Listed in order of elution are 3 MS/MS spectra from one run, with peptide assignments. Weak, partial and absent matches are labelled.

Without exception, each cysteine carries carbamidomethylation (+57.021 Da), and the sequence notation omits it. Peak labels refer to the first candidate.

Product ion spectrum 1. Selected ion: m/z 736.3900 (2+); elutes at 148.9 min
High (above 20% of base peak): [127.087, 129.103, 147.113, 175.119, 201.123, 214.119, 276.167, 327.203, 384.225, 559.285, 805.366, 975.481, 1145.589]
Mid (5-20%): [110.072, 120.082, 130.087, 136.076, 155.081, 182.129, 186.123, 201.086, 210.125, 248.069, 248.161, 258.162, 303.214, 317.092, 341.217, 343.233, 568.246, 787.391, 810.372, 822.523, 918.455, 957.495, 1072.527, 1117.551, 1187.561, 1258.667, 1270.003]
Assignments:
y1+ +K: 147.11
y2+ +R: 303.21
y6+: 805.37
y7+ +I: 918.46
y8+ +G: 975.48
y10+ +GI: 1145.59
y11+ +I: 1258.67
b2+ +(carb)-AV: 214.12
b3+ +I: 327.20
b4+ +G: 384.23
y1-H2O+: 129.10
y1-NH3+: 130.09
a2+: 186.12
internal IGIG: 341.22
Possible sequences:
1. (carb)-AVIGIGIEEEDRK | near certain
Calculated monoisotopic mass: 1470.7678 Da | Backbone bonds with an ion: 8 of 12 | Species: Homo sapiens

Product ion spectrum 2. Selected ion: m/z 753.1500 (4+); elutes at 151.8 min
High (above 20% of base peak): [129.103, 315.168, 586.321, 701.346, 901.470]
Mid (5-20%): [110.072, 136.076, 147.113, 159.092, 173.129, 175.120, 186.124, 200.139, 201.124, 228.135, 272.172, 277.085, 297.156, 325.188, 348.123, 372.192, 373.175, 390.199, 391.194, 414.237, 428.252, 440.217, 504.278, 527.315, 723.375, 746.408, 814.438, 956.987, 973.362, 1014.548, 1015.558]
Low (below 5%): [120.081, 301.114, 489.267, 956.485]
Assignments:
y1+ +K: 147.11
y3+ +QD: 390.20
y4+ +V: 489.27
y5+ +P: 586.32
y6+ +D: 701.35
y7+ +L: 814.44
y8+ +S: 901.47
y9+ +L: 1014.55
b2+ +LS: 201.12
b3+ +N: 315.17
b4+ +L: 428.25
b5+ +V: 527.32
y1-H2O+: 129.10
y3-H2O+: 372.19
y3-NH3+: 373.18
b3-H2O+: 297.16
b10-H2O++: 504.28
a2+: 173.13
internal GK: 186.12
internal NL-CO: 200.14
internal NL: 228.14
internal PVQ: 325.19
internal SNLV: 414.24
internal DPVQ: 440.22
immonium H: 110.07
y9+ iso1: 1015.56
Possible sequences:
1. LSNLVGKPSEN(deam)HPLHNSGLLSLDPVQDK | long shot
2. LSNLVGKPSENHPLHN(deam)SGLLSLDPVQDK | long shot
3. LSNLVGKPSENHPLHNSGLLSLDPVQDK isolated at M+1 | long shot
Species: Homo sapiens

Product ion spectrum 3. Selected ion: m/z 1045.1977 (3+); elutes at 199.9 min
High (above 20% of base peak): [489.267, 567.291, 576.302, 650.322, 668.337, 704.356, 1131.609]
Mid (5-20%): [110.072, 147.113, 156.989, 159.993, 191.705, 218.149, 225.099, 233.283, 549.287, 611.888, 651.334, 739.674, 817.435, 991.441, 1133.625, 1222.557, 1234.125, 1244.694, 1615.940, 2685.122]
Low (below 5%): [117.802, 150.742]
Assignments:
y1+ +K: 147.11
y2+ +A: 218.15
y5+ +PSS: 489.27
y6+ +S: 576.30
y7+ +Q: 704.36
y8+ +L: 817.44
y11+ +SNL: 1131.61
y12+ +L: 1244.69
b2+ +HS: 225.10
b6+: 567.29
b7+ +T: 668.34
b6-H2O+: 549.29
b7-H2O+: 650.32
immonium H: 110.07
Possible sequences:
1. HSVTAATPPPSPTSGESGDLLSNLLQSPSSAK | very likely
Calculated monoisotopic mass: 3132.5575 Da | Backbone bonds with an ion: 11 of 31 | Species: Homo sapiens

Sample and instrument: The sample under study is from Homo sapiens. Conditions of this sample: strain: HEK293T; material: cells; method: Q Exactive, data-dependent MS/MS. Peptides were produced with trypsin as the protease. The method of fragmentation was HCD.